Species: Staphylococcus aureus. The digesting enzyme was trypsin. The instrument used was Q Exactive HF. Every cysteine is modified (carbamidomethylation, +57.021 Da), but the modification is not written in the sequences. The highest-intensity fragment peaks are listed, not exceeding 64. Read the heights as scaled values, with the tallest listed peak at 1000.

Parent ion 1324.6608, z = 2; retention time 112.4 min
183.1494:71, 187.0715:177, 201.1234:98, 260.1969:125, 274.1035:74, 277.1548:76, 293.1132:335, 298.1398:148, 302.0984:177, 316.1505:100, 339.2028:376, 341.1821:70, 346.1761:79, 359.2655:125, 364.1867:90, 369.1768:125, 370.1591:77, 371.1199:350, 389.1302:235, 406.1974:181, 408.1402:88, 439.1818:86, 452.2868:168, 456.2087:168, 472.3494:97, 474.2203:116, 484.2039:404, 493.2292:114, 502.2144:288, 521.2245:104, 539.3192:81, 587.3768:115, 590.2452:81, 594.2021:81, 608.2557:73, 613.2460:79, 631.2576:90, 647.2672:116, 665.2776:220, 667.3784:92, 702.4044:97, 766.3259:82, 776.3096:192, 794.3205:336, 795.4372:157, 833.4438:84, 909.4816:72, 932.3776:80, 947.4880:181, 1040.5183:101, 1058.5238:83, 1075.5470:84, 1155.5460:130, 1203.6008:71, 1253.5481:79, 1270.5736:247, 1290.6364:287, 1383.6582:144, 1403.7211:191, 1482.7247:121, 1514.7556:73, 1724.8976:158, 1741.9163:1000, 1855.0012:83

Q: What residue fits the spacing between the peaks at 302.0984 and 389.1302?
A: The gap amounts to 87.0318; the matching residue is serine (S) at residue mass 87.0320.

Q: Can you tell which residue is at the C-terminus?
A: Lysine, written K.

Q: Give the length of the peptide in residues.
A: Residues: 23.

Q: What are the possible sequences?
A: DADSLYEIPLQLSQQNMDDIVIK
Match probability: 0.99

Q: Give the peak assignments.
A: 187.0715 b2, 201.1234 internal-SL, 260.1969 y2, 274.1035 a3, 277.1548 internal-LY, 293.1132 internal-YE, 298.1398 internal-DSL-H2O, 302.0984 b3, 316.1505 internal-DSL, 339.2028 internal-PLQ, 346.1761 internal-SLY-H2O, 359.2655 y3, 364.1867 internal-SLY, 371.1199 b4-H2O, 389.1302 b4, 406.1974 internal-LYE, 452.2868 internal-IPLQ, 472.3494 y4, 474.2203 a5, 484.2039 b5-H2O, 493.2292 internal-SLYE, 502.2144 b5, 539.3192 internal-PLQLS, 587.3768 y5, 647.2672 b6-H2O, 665.2776 b6, 667.3784 internal-PLQLSQ, 702.4044 y6, 766.3259 a7, 776.3096 b7-H2O, 794.3205 b7, 833.4438 y7, 947.4880 y8, 1058.5238 y9-NH3, 1075.5470 y9, 1203.6008 y10, 1290.6364 y11, 1403.7211 y12, 1514.7556 y13-NH3, 1724.8976 y15-NH3, 1741.9163 y15, 1855.0012 y16

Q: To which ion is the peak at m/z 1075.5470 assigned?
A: The annotation at m/z 1075.5470 is y9, which stands for the last 9 residues (QNMDDIVIK), charge 1+.